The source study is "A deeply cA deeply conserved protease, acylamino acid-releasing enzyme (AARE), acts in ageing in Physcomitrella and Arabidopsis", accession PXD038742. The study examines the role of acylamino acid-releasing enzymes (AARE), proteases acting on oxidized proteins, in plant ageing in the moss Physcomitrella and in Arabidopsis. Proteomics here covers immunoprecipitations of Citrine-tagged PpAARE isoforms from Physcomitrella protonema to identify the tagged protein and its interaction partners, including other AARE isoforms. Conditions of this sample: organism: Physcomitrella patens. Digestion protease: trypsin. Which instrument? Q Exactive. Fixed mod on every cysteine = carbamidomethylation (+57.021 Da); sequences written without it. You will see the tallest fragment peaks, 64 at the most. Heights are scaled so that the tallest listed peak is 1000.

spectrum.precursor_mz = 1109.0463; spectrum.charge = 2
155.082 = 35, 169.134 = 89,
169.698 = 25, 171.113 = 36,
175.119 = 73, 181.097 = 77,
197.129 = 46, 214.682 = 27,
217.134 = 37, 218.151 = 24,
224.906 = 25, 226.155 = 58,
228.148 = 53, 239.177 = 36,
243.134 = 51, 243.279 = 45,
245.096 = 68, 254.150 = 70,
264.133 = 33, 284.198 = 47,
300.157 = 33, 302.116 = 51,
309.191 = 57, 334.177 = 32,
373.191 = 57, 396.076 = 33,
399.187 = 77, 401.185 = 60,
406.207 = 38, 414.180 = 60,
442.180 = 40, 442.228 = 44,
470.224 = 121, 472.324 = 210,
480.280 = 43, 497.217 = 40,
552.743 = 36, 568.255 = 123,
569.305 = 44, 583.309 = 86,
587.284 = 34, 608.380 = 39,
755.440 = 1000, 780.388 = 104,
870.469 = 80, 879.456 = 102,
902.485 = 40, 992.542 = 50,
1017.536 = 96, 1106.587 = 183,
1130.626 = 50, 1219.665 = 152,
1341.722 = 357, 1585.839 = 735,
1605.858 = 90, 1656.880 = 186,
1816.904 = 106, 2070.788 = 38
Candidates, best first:
* M(+15.99)PGVCAPFPNIFDPADLLAR (80%)
* MP(+15.99)GVCAPFPNIFDPADLLAR (15%)
Same sequence; the site is what is uncertain.
Protein: Chlorophyll a-b binding protein, chloroplastic (LOC112286823, A9TED6); Location: 59-78; Precursor neutral mass: 2216.078 Da
Explained peaks, taking the likeliest candidate: 175.119 [y1]; 472.324 [y4]; 755.440 [y7]; 870.469 [y8]; 1017.536 [y9]; 1130.626 [y10]; 1341.722 [y12]; 1585.839 [y14]; 1656.880 [y15]; 1816.904 [y16]; 245.096 [b2]; 302.116 [b3]; 401.185 [b4]; 228.148 [y2-H2O]; 181.097 [b2-CH4SO]; 497.217 [b5-CH4SO]; 568.255 [b6-CH4SO]; 373.191 [a4]; 155.082 [internal PG]; 254.150 [internal PGV]; 300.157 [internal ADL]; 414.180 [internal PGVC]; 569.305 [internal PFPNI]; 587.284 [internal PNIFD]